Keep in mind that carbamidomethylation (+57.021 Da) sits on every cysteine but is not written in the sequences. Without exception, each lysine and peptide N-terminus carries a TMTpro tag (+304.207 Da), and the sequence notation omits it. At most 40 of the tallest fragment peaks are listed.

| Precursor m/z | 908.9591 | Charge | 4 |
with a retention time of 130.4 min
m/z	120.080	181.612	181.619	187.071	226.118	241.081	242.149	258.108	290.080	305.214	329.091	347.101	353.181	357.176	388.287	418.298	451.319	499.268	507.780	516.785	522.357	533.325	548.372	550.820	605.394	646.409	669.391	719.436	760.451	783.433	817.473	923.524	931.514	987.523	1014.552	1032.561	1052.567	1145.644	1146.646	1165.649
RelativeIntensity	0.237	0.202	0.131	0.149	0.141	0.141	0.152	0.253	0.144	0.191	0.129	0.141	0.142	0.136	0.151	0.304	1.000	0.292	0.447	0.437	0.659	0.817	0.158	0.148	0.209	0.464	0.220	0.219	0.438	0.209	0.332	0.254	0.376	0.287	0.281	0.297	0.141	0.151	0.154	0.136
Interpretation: LDLNGNTLGEEGCEQLQEVLEGFNM[+15.9949]AK, 99%
Theoretical neutral mass: 3631.7995 Da; Precursor error: +2.1 ppm; Explained intensity: 78%; Backbone bonds with an ion: 13 of 26; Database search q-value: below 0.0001; Source protein: Ran GTPase-activating protein 1 (RANGAP1, P46060); Position in protein: 326-352; Organism: Homo sapiens; Observed mass: 3631.807 Da
Marked peaks:
120.080 → F immonium
187.071 → internal GE
242.149 → internal QL
258.108 → internal EQ
290.080 → internal CE
305.214 → cleaved tag
329.091 → internal EGC-H2O
347.101 → internal EGC
357.176 → internal QEV
418.298 → b1+
451.319 → y1+
522.357 → y2+
533.325 → b2+
605.394 → y3-CH4SO+
646.409 → b3+
669.391 → y3+
719.436 → y4-CH4SO+
760.451 → b4+
783.433 → y4+
817.473 → b5+
923.524 → y6-CH4SO+
931.514 → b6+
987.523 → y6+
1014.552 → b7-H2O+
1032.561 → b7+
1052.567 → y7-CH4SO+
1145.644 → b8+
1146.646 → b8+ 13C
1165.649 → y8-CH4SO+

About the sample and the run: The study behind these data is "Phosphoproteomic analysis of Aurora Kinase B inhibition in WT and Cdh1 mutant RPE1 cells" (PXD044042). Source species: Homo sapiens. Conditions of this sample: strain: RPE1; material: cells; tmt mix: wild type and Cdh1 mutant, barasertib and untreated. Digest: trypsin. For these measurements the instrument was Orbitrap Eclipse and fragmentation was done by HCD.